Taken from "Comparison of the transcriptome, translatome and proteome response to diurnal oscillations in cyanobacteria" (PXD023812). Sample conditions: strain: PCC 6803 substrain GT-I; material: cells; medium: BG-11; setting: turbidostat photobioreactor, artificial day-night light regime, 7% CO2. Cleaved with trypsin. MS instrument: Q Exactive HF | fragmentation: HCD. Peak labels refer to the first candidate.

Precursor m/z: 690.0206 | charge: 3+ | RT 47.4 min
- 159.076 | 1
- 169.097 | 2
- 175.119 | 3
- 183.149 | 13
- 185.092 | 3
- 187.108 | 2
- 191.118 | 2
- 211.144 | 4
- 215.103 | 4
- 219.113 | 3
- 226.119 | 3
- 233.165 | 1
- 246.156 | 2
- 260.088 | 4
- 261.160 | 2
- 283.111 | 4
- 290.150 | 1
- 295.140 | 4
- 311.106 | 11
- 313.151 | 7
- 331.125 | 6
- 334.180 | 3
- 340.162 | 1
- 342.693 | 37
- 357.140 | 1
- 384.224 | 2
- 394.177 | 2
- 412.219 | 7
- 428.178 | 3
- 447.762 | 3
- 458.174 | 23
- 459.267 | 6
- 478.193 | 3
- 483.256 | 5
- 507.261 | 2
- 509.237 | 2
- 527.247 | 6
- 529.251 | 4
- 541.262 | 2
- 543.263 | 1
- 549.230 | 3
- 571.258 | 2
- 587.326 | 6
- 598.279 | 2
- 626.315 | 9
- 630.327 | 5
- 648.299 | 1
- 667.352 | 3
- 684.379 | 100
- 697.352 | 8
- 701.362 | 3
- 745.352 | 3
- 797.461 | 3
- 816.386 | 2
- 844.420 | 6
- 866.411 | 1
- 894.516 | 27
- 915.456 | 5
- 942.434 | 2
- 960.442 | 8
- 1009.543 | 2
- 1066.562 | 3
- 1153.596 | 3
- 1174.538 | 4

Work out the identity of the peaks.
y1 +R at 175.119, y2 +A at 246.156, y4 +NV at 459.267, y5 +Q at 587.326, y6 +P at 684.379, y6^2 at 342.693, y7 +I at 797.461, y8 +P at 894.516, y8^2 at 447.762, y9 +D at 1009.543, y10 +G at 1066.562, y11 +S at 1153.596, b2 +VD at 215.103, b5 +PSQ at 527.247, b6 +V at 626.315, b7 +A at 697.352, b8 +F at 844.420, b9 +A at 915.456, b12 +SGD at 1174.538, y6-17 at 667.352, y6-17^2 at 334.180, b5-18 at 509.237, a2 at 187.108, internal-AS at 159.076, internal-PI-28 at 183.149, internal-PS at 185.092, internal-AF-28 at 191.118, internal-PI at 211.144, internal-AF at 219.113, internal-PQ at 226.119, internal-SGD at 260.088, internal-AFA at 290.150, internal-PSQ-18 at 295.140, internal-PSQ at 313.151, internal-ASGD at 331.125, internal-PQN at 340.162, internal-SGDP at 357.140, internal-PSQV at 412.219, internal-DPSQ at 428.178, internal-PSQVA at 483.256, internal-PSQVAF at 630.327

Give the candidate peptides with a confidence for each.
VDPSQVAFASGDPIPQNVAR (confidence 0.99)

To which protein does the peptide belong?
Sll1873 protein (sll1873, P74135), residues 81 to 100.

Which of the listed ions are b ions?
b2, b5, b6, b7, b8, b9 and b12.